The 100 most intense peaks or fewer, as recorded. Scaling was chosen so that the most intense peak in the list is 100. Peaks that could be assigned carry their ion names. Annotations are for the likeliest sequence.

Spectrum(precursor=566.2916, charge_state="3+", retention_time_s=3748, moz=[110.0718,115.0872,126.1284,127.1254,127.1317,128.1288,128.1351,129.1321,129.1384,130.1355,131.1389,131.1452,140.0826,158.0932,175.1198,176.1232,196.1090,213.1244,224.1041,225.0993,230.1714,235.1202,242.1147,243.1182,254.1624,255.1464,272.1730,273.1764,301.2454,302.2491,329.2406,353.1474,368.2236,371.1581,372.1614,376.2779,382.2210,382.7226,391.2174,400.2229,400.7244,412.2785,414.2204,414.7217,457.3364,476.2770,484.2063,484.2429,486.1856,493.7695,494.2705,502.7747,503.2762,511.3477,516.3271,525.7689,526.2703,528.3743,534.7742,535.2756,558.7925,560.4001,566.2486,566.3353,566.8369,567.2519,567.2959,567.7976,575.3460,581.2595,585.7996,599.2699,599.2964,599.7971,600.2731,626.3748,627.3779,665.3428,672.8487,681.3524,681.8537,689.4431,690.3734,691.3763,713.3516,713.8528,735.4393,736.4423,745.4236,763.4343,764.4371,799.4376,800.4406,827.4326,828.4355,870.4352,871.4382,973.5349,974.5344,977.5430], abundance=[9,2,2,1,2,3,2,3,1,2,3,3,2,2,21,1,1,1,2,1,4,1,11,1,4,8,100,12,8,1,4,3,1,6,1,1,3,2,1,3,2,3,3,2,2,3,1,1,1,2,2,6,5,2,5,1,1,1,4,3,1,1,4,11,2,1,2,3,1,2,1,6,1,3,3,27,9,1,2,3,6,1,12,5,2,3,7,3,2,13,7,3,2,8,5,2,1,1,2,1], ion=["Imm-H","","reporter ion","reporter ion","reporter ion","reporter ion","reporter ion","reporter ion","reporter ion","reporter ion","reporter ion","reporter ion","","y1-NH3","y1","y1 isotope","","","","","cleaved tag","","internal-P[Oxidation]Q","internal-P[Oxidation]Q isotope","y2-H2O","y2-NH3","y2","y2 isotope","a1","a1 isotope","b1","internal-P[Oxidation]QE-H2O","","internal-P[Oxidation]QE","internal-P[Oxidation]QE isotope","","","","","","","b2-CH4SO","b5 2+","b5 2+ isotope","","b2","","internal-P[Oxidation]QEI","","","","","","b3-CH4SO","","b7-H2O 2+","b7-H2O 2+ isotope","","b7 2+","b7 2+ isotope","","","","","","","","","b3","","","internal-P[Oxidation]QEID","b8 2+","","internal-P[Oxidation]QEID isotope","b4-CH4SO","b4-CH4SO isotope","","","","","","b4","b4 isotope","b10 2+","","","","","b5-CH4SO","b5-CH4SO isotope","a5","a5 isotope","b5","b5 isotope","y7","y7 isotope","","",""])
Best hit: [TMT6plex]-VM[Oxidation]VDHP[Oxidation]QEIDPR [leaning, 75%]
Measured neutral mass: 1695.853 Da

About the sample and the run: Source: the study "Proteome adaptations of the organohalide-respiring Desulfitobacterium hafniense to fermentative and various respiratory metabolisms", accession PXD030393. Biological source: Desulfitobacterium hafniense DCB-2. Recorded for this sample: strain: DCB-2; material: cells; extract: OFF-Gel peptide fraction; fraction: 02. Digestion enzyme: trypsin. The spectra come from Orbitrap Fusion Lumos, and fragmentation was by HCD.